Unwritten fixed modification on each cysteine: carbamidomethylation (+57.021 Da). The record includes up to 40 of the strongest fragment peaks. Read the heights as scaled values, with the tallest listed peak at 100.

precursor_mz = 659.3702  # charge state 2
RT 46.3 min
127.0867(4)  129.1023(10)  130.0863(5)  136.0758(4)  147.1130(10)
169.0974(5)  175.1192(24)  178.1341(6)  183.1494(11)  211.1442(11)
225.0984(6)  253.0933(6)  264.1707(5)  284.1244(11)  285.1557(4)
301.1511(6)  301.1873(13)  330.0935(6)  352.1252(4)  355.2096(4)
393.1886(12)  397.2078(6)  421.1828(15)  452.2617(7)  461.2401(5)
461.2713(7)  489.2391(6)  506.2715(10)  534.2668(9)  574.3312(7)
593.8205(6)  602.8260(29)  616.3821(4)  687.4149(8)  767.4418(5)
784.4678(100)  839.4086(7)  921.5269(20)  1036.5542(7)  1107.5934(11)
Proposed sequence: LPAN[Deamidated]HPLLTGQR
Estimated probability: 99%
Modified residues: deamidation on N4; Chemical formula: C58H96N18O17; Precursor mass error: +4.4 ppm; Explained intensity: 75%; From protein: V-type proton ATPase catalytic subunit A (ATP6V1A, P38606); Location: 221-232; Protein's organism: Homo sapiens
Identified fragments: 175.1192 (y1) | 574.3312 (y5) | 687.4149 (y6) | 784.4678 (y7) | 921.5269 (y8) | 461.2713 (y8 2+) | 1036.5542 (y9) | 1107.5934 (y10) | 602.8260 (y11 2+) | 211.1442 (b2) | 397.2078 (b4) | 534.2668 (b5) | 767.4418 (y7-NH3) | 452.2617 (y8-H2O 2+) | 593.8205 (y11-H2O 2+) | 264.1707 (b3-H2O) | 183.1494 (a2) | 506.2715 (a5) | 169.0974 (internal PA) | 225.0984 (internal N[Deamidated]H-CO) | 253.0933 (internal N[Deamidated]H) | 284.1244 (internal PAN[Deamidated]) | 421.1828 (internal PAN[Deamidated]H)

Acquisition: Sample species: Homo sapiens. Sample details: clinical group: histologically normal; time: fetal; material: brain; extract: basic reversed-phase peptide fractionation; method: basic reversed-phase fractionation, LTQ Orbitrap Elite; fraction: 16. Peptides were generated by digestion with trypsin. MS2 fragmentation method: HCD.